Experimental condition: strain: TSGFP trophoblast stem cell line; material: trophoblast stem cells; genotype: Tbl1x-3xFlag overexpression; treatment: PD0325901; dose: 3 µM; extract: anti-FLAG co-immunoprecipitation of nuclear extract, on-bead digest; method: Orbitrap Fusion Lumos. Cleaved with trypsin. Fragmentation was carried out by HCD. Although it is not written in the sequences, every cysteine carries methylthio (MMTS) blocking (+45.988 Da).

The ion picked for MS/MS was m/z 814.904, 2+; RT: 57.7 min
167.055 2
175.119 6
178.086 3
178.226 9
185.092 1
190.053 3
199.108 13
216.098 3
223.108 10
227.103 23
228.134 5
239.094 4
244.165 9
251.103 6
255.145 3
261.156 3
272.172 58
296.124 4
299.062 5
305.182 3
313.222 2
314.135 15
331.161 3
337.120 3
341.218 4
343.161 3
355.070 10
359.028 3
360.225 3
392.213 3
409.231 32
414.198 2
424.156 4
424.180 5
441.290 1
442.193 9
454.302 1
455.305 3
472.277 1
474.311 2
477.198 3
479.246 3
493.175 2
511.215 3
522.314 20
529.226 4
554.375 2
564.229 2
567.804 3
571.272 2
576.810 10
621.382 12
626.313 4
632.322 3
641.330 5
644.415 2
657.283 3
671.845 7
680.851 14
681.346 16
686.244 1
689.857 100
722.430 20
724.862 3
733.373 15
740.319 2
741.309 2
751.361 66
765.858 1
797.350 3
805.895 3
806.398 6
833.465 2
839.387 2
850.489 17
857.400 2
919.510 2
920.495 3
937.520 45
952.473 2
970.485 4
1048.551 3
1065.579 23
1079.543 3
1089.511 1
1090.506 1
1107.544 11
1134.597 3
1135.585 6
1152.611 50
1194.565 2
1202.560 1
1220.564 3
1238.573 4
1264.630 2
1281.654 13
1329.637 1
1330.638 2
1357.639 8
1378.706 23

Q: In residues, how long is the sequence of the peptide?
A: The peptide is 14 residues long.

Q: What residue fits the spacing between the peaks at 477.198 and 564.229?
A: The separation is 87.031, consistent with serine (S) at residue mass 87.032.

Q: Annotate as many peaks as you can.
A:
y1	175.12
int(SP)	185.09
int(PE-CO)	199.11
int(SQ)	216.10
a2	223.11
int(PE)	227.10
b2	251.10
y2-NH3	255.15
y2	272.17
int(SPE-H2O)	296.12
int(SPE)	314.14
y3	409.23
int(PESQ)	442.19
b4	477.20
y4	522.31
int(PESQS)	529.23
b5	564.23
y10-H2O(2+)	567.80
y10(2+)	576.81
y5	621.38
y11-H2O(2+)	632.32
y11(2+)	641.33
int(PESQSQ)	657.28
y12-H2O(2+)	680.85
y12-NH3(2+)	681.35
y12(2+)	689.86
y6	722.43
y13-NH3(2+)	724.86
y13(2+)	733.37
prec-H2O(2+)	805.90
prec-NH3(2+)	806.40
y7-NH3	833.47
y7	850.49
y8-H2O	919.51
y8-NH3	920.50
y8	937.52
y9-NH3	1048.55
y9	1065.58
y10-H2O	1134.60
y10-NH3	1135.59
y10	1152.61
b11-H2O	1202.56
y11-NH3	1264.63
y11	1281.65
a12	1329.64
b12	1357.64
y12	1378.71

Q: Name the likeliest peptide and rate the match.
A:
  YSPESQSQTVLHPR | 99%

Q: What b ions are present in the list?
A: b2, b4, b5 and b12.

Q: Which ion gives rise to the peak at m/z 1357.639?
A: The ion b12 accounts for m/z 1357.639: the first 12 residues (YSPESQSQTVLH), charge 1+.

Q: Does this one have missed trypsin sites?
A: Missed sites: 0.

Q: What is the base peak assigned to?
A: Identity of m/z 689.857: y12(2+) - the last 12 residues (PESQSQTVLHPR), charge 2+.